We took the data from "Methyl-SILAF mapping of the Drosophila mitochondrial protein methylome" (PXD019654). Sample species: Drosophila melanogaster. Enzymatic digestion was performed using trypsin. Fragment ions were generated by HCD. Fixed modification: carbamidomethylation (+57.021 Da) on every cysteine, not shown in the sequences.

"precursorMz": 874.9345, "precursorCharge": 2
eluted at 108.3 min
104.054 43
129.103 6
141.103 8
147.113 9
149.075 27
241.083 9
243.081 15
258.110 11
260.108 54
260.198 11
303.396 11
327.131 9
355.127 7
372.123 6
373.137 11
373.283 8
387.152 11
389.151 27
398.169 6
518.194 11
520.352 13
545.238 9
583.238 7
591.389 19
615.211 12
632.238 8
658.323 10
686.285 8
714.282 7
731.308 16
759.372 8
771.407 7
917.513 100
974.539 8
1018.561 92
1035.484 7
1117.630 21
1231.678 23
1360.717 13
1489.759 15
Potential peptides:
1. MQEENVTPNDAFLLK (secure, 99%)
Mods: none
Chemical formula: C76H121N19O26S
Theoretical neutral mass: 1747.8451 Da
Share of listed intensity explained: 86%
Backbone bonds with an ion: 11 of 14
From protein: Leucine-rich PPR motif-containing protein, mitochondrial (bsf, Q9VJ86)
Measured neutral mass: 1747.854 Da
Fragment annotation:
104.054,imm M
129.103,y1-H2O
147.113,y1
243.081,b2-NH3
258.110,internal QE
260.108,b2
260.198,y2
327.131,internal PND
355.127,internal EEN-H2O
372.123,b3-NH3
373.137,internal EEN
373.283,y3
387.152,internal QEE
389.151,b3
398.169,internal PNDA
518.194,b4
520.352,y4
545.238,internal PNDAF
591.389,y5
615.211,b5-NH3
632.238,b5
658.323,internal PNDAFL
714.282,b6-NH3
731.308,b6
917.513,y8
1018.561,y9
1117.630,y10
1231.678,y11
1360.717,y12
1489.759,y13